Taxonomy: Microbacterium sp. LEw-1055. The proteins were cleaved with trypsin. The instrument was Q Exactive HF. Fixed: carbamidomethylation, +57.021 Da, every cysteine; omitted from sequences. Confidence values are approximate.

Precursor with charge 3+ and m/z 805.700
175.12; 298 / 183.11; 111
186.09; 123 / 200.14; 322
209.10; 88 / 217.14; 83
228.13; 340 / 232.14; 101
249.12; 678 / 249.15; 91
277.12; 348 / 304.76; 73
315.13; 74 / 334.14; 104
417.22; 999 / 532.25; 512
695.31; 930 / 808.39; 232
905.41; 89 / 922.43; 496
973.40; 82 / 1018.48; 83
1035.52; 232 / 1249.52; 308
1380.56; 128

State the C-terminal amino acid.
R, that is, arginine.

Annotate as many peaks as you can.
- 175.12: y_1 +R
- 232.14: y_2 +G
- 417.22: y_4 +AN
- 532.25: y_5 +D
- 695.31: y_6 +Y
- 808.39: y_7 +L
- 922.43: y_8 +N
- 1035.52: y_9 +L
- 277.12: b_2 +FE
- 334.14: b_3 +G
- 1249.52: b_11
- 1380.56: b_12 +M
- 905.41: y_8-NH3
- 1018.48: y_9-NH3
- 249.12: a_2
- 200.14: internal-LN-CO
- 209.10: internal-HA
- 228.13: internal-LN

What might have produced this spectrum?
FEGMDYHALNAMLNLYDANGR (prob. 99%)

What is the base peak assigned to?
The ion y_4 gives the peak at m/z 417.22; it corresponds to the last 4 residues (ANGR), charge 1+.

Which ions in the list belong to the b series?
b2, b3, b11 and b12.

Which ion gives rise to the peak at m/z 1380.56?
Ion: b_12. m/z: 1380.56. Corresponds to the first 12 residues (FEGMDYHALNAM), charge 1+.

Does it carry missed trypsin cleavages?
The peptide contains none.